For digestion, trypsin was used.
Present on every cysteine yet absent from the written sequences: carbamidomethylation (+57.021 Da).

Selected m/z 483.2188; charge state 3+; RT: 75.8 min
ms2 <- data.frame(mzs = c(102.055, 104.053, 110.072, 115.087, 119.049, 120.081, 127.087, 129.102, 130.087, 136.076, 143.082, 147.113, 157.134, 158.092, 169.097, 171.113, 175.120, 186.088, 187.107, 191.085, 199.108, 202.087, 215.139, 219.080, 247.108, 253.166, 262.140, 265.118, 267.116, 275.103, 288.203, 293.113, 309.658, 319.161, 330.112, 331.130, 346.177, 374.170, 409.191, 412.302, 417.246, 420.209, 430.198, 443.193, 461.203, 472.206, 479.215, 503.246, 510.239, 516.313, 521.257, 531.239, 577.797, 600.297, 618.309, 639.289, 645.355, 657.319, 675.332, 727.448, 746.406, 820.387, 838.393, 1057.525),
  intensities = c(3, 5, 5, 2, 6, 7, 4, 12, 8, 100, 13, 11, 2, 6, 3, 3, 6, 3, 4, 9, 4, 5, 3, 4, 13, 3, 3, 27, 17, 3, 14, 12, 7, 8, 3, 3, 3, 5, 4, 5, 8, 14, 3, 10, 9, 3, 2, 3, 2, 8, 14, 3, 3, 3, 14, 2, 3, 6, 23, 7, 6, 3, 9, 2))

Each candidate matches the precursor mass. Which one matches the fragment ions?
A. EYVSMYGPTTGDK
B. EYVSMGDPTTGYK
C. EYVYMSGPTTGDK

It is A, EYVSMYGPTTGDK. Matches among the b and y ions: 11 for A, 4 for B and 9 for C.

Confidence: very strong, 99%
Peak assignments:
102.055 a1
104.053 immonium M
129.102 y1-H2O
130.087 y1-NH3
136.076 immonium Y
147.113 y1
169.097 int. VS-H2O
171.113 int. PT-CO
187.107 int. VS
191.085 int. SM-CO
199.108 int. PT
219.080 int. SM
262.140 y2
265.118 a2
275.103 b2-H2O
293.113 b2
309.658 y6^2+
319.161 y3
374.170 b3-H2O
420.209 y4
461.203 b4-H2O
472.206 int. PTTGD
479.215 b4
503.246 y5-H2O
521.257 y5
600.297 y6-H2O
618.309 y6
657.319 y7-H2O
675.332 y7
820.387 y8-H2O
838.393 y8